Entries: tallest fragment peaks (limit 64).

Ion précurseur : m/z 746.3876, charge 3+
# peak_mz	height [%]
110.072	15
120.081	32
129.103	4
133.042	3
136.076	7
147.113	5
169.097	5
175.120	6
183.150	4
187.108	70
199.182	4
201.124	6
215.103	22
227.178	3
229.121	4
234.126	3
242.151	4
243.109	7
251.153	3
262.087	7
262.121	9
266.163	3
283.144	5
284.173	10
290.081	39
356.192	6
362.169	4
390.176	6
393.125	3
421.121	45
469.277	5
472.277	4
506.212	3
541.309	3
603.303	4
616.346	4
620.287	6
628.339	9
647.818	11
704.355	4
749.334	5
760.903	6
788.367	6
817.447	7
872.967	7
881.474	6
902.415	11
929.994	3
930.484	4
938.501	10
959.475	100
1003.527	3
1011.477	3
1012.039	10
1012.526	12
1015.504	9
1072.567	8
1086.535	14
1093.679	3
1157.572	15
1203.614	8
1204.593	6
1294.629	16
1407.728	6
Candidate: DVFNQLLIHAALNC[Carbamidomethyl]SSGLHK
ID confidence: confident, 99%
PTMs: carbamidomethylation on C14 | Theoretical neutral mass: 2236.1423 Da | Observed mass: 2236.141 Da
Annotation: a2+ 187.108, F immonium 120.081, b2+ 215.103, y12+ 1294.629, y11+ 1157.572, H immonium 110.072, y10+ 1086.535, y12++ 647.818, y8+ 902.415, y18++ 1012.039, y17++ 938.501, y2+ 284.173, y6+ 628.339, y9+ 1015.504, NQ internal 243.109, y15++ 817.447, y16-NH3++ 872.967, y13+ 1407.728, y7+ 788.367, y14++ 760.903, FNQ internal 390.176, y16++ 881.474, NQL internal 356.192, NQLL internal 469.277, y1+ 147.113, y13++ 704.355, QL internal 242.151, y1-H2O+ 129.103, b3+ 362.169, LL-CO internal 199.182, y17-NH3++ 929.994, y18-NH3++ 1003.527, LL internal 227.178, y2-H2O+ 266.163, C(cam) immonium 133.042, y5+ 541.309
Probable co-eluting peptide: C[Carbamidomethyl]EMIPIEWVC[Carbamidomethyl]R, charge 2, m/z 746.84; its peaks: y1+ 175.120, b2+ 290.081, b3+ 421.121, y5+ 749.334, y7+ 959.475, y8+ 1072.567

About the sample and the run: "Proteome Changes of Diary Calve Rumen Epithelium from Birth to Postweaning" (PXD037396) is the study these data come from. Sample source (organism): Bos taurus. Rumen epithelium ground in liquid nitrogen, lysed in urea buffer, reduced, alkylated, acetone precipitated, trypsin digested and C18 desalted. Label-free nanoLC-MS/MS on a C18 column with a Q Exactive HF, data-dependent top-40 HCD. Sample conditions: strain: Holstein; material: rumen epithelium. Cleavage enzyme: trypsin. Run on Q Exactive HF, fragmented with HCD.